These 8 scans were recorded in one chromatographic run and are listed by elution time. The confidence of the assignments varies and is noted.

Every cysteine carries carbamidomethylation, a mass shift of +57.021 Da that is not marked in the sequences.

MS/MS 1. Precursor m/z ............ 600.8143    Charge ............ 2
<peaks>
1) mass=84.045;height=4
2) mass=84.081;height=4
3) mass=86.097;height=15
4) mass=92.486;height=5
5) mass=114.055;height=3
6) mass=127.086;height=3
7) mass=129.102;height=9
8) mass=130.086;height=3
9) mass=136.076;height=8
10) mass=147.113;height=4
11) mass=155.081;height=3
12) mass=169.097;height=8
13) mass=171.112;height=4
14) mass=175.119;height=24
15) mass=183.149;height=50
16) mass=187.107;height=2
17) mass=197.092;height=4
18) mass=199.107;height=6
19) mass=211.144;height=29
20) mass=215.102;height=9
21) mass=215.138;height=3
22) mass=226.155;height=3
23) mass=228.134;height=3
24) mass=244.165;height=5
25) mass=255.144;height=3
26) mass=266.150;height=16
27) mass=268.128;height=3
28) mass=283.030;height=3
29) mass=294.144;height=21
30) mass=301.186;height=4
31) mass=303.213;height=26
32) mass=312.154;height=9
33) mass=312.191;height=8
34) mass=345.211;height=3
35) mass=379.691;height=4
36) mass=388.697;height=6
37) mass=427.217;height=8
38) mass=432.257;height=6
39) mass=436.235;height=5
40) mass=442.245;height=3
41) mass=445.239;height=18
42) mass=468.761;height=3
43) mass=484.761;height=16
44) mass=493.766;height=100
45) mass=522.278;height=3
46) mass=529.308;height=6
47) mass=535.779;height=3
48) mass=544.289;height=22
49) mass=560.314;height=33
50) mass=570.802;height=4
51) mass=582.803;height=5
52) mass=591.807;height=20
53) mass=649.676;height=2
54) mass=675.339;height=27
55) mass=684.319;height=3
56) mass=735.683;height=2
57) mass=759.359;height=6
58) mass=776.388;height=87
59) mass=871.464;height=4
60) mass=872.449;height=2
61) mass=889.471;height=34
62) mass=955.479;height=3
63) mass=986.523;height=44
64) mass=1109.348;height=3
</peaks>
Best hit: [+42.0106]-ATPLTDQEKR
Conf.: 99%
PTMs: acetylation on the N-terminus
Chemical formula: C50H85N15O19
Calculated monoisotopic mass: 1199.6146 Da
Intensity explained: 85%
Ions assigned: y8++ at 493.77 | y6 at 776.39 | int. PL-CO at 183.15 | y8 at 986.52 | y7 at 889.47 | y4 at 560.31 | int. PL at 211.14 | y5 at 675.34 | y2 at 303.21 | y1 at 175.12 | y9++ at 544.29 | b3-H2O at 294.14 | precursor-H2O++ at 591.81 | y7++ at 445.24 | y8-H2O++ at 484.76 | imm. L/I at 86.10 | b3 at 312.15 | b2 at 215.10 | int. PLTD at 427.22 | int. TPL at 312.19 | y6++ at 388.70 | y3 at 432.26 | y6-NH3 at 759.36 | int. TP at 199.11 | y7-H2O++ at 436.24 | b2-H2O at 197.09 | int. TP-CO at 171.11 | imm. E-H2O at 84.05 | imm. K-NH3 at 84.08 | y7-H2O at 871.46 | y6-H2O++ at 379.69 | int. LT at 215.14 | b1 at 114.06 | int. PLTDQE at 684.32 | y9-NH3++ at 535.78 | y7-NH3 at 872.45 | a2 at 187.11

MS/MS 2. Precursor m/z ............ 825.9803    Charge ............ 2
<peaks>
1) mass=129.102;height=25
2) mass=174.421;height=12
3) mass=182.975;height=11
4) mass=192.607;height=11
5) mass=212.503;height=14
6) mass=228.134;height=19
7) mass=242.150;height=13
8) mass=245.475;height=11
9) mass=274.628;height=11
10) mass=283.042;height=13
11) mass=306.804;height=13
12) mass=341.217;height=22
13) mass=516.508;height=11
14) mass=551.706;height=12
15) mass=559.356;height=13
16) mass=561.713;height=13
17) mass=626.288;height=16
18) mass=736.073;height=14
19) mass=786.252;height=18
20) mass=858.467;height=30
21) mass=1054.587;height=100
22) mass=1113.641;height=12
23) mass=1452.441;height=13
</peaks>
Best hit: LNLQKPVPSDIAISR
Conf.: 90%
PTMs: none
Chemical formula: C73H127N21O22
Calculated monoisotopic mass: 1649.9465 Da
Intensity explained: 46%
Ions assigned: y10 at 1054.59 | y8 at 858.47 | b3 at 341.22 | b2 at 228.13 | int. LQ at 242.15 | y5 at 559.36

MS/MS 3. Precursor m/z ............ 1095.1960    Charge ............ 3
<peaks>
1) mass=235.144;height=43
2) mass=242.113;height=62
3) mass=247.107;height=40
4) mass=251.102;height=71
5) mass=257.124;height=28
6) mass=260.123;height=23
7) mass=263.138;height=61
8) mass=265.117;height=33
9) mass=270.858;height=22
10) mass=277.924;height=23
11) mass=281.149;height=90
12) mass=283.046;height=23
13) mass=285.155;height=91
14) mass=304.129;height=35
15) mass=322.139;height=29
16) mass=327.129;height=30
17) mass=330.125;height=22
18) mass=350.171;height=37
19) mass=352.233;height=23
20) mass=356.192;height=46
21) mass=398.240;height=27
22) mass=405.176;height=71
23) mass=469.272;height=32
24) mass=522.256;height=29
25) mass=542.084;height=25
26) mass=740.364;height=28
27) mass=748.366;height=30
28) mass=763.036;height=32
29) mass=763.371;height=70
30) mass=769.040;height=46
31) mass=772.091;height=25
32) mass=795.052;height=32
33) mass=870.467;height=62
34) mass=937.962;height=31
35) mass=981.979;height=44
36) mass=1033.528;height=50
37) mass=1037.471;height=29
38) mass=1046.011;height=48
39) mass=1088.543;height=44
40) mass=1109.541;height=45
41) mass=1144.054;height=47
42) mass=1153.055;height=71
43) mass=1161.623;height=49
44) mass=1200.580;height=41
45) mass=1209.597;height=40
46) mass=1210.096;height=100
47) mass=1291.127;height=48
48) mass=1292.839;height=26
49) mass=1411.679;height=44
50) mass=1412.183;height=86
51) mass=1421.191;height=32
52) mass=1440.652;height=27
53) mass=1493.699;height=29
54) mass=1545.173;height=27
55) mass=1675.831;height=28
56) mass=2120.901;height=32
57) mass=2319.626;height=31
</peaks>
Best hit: INGLASKGEYKPSGSADQASQQSLYTASYVY
Conf.: 90%
PTMs: none
Chemical formula: C144H219N37O51
Calculated monoisotopic mass: 3282.5681 Da
Intensity explained: 55%
Ions assigned: b24++ isotope at 1210.10 | b3 at 285.16 | y2 at 281.15 | b28-NH3++ at 1412.18 | b23++ at 1153.06 | int. PSG at 242.11 | b9 at 870.47 | y2-H2O at 263.14 | b10 at 1033.53 | b11 at 1161.62 | b25++ at 1291.13 | b23-H2O++ at 1144.05 | int. NGLA at 356.19 | b22++ at 1109.54 | b28-H2O++ at 1411.68 | b24-H2O++ at 1200.58 | b24++ at 1209.60 | int. SYV at 350.17 | int. ASY-H2O at 304.13 | b5 at 469.27 | b19++ at 937.96 | int. ASY at 322.14 | b29-NH3++ at 1493.70 | b17 at 1675.83 | b4 at 398.24 | int. TAS at 260.12

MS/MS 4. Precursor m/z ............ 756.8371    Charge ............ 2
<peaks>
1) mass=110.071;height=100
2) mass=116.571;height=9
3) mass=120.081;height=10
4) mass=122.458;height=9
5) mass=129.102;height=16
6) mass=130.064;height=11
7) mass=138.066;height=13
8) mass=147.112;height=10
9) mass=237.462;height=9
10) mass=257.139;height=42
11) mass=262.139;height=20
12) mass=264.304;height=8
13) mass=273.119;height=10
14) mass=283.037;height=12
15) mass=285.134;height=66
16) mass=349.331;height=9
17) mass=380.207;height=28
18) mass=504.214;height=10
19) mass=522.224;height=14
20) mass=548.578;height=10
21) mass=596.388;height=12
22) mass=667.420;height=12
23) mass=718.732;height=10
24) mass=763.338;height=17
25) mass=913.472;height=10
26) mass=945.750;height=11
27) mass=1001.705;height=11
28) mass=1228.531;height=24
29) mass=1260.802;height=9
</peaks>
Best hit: HFIDSYLDEMDK
Conf.: 90%
PTMs: none
Chemical formula: C67H97N15O23S
Calculated monoisotopic mass: 1511.6602 Da
Intensity explained: 67%
Ions assigned: imm. H at 110.07 | b2 at 285.13 | a2 at 257.14 | b3-H2O at 380.21 | y10 at 1228.53 | y2 at 262.14 | b6 at 763.34 | y1-H2O at 129.10 | y4 at 522.22 | y1 at 147.11 | imm. F at 120.08 | y4-H2O at 504.21

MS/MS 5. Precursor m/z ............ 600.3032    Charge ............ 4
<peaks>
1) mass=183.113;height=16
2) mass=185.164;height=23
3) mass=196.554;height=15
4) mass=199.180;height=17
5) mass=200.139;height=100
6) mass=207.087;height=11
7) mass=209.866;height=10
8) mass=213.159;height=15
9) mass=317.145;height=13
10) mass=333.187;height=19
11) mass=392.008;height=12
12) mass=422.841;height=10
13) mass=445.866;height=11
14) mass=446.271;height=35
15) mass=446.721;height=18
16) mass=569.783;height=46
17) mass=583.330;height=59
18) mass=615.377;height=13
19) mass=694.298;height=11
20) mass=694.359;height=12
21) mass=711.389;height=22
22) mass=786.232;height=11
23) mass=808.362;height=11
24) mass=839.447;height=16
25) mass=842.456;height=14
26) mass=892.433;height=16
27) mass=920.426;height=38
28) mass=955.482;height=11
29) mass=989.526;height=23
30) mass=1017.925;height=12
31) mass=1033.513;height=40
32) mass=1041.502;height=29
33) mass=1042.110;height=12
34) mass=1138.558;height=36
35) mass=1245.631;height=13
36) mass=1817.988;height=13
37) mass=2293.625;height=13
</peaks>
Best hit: NIFNEMRELIPSDQQHLSAR
Conf.: 90%
PTMs: none
Chemical formula: C102H164N32O33S
Calculated monoisotopic mass: 2397.1859 Da
Intensity explained: 53%
Ions assigned: a2 at 200.14 | y5 at 583.33 | y10++ at 569.78 | b17++ at 1033.51 | y10 at 1138.56 | y4 at 446.27 | y9 at 1041.50 | y6 at 711.39 | y3 at 333.19 | y7 at 839.45 | y6-NH3 at 694.36 | y16++ at 955.48

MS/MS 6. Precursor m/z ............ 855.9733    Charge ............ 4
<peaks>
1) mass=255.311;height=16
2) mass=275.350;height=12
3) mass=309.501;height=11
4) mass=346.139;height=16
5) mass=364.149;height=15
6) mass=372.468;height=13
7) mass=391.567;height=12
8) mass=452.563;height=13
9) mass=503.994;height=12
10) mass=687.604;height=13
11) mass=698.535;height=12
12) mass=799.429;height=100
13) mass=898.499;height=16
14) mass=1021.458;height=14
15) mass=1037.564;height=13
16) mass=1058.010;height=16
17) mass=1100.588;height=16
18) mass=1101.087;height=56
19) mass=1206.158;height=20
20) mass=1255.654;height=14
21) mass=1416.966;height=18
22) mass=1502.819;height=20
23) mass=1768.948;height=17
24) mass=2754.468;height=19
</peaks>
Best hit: GLASSGQKPIAEILHPLSAAEEPLLVPVNVGGEK
Conf.: 60%
Ions assigned: y8 at 799.43 | y23++ at 1206.16 | b15 at 1502.82 | y9 at 898.50 | b22++ at 1100.59

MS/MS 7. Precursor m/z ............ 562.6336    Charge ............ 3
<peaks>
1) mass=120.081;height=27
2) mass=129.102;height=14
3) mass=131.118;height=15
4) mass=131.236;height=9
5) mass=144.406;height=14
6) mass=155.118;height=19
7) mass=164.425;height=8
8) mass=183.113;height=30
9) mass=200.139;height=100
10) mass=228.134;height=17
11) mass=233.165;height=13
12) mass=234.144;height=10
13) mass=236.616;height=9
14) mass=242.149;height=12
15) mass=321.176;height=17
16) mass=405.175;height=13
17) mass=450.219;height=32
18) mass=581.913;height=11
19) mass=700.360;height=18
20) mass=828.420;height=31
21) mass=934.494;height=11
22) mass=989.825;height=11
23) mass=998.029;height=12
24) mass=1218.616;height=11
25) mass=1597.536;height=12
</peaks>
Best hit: NLLQEFIQHIESSK
Conf.: 90%
PTMs: none
Chemical formula: C75H120N20O24
Calculated monoisotopic mass: 1684.8784 Da
Intensity explained: 61%
Ions assigned: a2 at 200.14 | y4 at 450.22 | y7 at 828.42 | imm. F at 120.08 | y6 at 700.36 | b2 at 228.13 | y3 at 321.18 | y1-H2O at 129.10 | int. QEF at 405.18 | int. LQ at 242.15 | y2 at 234.14

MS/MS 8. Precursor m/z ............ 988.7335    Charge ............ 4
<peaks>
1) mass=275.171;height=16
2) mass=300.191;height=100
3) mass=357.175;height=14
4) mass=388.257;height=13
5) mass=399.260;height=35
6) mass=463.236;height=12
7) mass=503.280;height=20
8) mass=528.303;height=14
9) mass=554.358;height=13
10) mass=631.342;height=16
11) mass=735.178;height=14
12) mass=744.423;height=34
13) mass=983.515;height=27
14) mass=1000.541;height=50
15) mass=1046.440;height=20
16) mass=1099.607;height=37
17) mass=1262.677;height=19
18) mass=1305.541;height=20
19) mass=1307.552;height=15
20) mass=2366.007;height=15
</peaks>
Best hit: SVIVLDSLQPGMFHFDDVMQAGSSQYVQQLQDLQK
Conf.: 90%
PTMs: none
Chemical formula: C174H271N45O56S2
Calculated monoisotopic mass: 3950.9183 Da
Intensity explained: 75%
Ions assigned: b3 at 300.19 | y8 at 1000.54 | y9 at 1099.61 | b4 at 399.26 | y6 at 744.42 | y8-NH3 at 983.52 | y4 at 503.28 | y10 at 1262.68 | y5 at 631.34 | y2 at 275.17 | int. LQD at 357.18 | y3 at 388.26

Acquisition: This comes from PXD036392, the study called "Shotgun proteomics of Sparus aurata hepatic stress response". The material is from Sparus aurata. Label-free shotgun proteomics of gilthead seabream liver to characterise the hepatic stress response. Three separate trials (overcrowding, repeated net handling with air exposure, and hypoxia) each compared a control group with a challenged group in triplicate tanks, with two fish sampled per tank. Sample details: material: liver; trial: overcrowding; time: 54 days. Proteolysis was carried out with trypsin. Instrument: Q Exactive.